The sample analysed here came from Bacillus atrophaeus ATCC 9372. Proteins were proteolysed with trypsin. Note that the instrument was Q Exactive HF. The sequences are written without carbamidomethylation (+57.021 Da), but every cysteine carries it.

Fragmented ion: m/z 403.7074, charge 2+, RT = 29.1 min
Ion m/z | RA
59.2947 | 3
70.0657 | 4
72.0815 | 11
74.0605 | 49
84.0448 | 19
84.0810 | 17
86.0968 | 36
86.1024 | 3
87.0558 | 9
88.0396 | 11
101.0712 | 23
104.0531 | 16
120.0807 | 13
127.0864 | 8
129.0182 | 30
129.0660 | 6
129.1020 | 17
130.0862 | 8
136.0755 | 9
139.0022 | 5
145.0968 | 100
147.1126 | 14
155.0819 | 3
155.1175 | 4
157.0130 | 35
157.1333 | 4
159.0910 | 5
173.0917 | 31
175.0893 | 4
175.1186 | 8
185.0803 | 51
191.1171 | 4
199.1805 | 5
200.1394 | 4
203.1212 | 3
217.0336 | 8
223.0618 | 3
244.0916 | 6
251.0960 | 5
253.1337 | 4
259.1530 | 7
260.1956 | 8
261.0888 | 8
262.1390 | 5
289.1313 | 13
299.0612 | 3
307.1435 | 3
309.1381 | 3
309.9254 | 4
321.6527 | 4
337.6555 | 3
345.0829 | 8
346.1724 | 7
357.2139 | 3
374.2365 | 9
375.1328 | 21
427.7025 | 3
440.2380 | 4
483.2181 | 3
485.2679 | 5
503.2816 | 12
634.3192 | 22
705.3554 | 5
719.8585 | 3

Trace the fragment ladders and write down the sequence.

The precursor m/z of 403.7074 at charge 2+ translates to a neutral mass of 805.400 Da.

y series, read from the C-terminus, starting from water plus a proton (19.018):
y1 147.1126: +128.0948 = K
y2 260.1956: +113.0830 = L/I
y3 374.2365: +114.0409 = N
y4 503.2816: +129.0451 = E
y5 634.3192: +131.0376 = M
y6 705.3554: +71.0362 = A
The whole peptide (MH+) lies 101.05 above the last y ion, matching T

The matched sequence, TAMENLK, has a theoretical mass of 805.400 Da. The mass differences alone cannot distinguish L from I.

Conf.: 99%
Ion assignments: 145.10 (a2+), 74.06 (a1+), 86.10 (imm. L/I), 173.09 (b2+), 634.32 (y5+), 375.13 (internal-MEN), 84.04 (imm. E-H2O), 84.08 (imm. K-NH3), 129.10 (y1-H2O+), 104.05 (imm. M), 147.11 (y1+), 503.28 (y4+), 87.06 (imm. N), 374.24 (y3+), 260.20 (y2+), 261.09 (internal-ME), 130.09 (y1-NH3+), 244.09 (internal-EN), 705.36 (y6+), 485.27 (y4-H2O+), 155.08 (b2-H2O+), 357.21 (y3-NH3+)